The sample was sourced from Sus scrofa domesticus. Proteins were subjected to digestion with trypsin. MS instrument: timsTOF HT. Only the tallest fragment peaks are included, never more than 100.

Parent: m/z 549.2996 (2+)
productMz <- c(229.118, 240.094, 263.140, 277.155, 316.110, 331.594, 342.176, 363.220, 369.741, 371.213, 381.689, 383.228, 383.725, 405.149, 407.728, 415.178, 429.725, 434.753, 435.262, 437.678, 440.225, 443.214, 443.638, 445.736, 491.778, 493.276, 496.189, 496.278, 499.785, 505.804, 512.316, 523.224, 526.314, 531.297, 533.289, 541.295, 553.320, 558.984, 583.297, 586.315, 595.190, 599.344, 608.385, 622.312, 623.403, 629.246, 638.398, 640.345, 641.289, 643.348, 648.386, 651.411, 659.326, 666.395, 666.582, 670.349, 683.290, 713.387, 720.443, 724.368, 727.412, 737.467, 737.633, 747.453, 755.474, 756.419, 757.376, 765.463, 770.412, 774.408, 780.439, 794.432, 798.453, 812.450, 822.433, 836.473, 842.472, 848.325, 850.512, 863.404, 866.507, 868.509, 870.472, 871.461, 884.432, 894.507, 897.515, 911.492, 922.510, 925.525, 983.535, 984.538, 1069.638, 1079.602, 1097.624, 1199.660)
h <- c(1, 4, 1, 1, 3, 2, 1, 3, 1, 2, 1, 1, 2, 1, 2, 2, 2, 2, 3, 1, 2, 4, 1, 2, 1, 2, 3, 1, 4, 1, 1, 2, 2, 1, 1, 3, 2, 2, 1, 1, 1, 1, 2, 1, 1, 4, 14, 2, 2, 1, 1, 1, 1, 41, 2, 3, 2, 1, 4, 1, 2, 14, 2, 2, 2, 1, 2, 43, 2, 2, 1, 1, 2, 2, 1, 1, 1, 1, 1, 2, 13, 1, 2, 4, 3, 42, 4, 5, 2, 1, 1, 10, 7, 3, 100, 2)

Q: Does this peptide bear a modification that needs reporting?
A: Negative.

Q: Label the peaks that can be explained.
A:
812.450 → y_8
553.320 → b_5
277.155 → b_5 2+
666.395 → b_6
765.463 → b_7
383.228 → b_7 2+
894.507 → b_8
316.110 → y_3-NH3
415.178 → y_4-NH3
794.432 → y_8-H2O
648.386 → b_6-H2O
747.453 → b_7-H2O
638.398 → a_6
737.467 → a_7
866.507 → a_8

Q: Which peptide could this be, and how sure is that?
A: ERLGPLVEQG [very likely]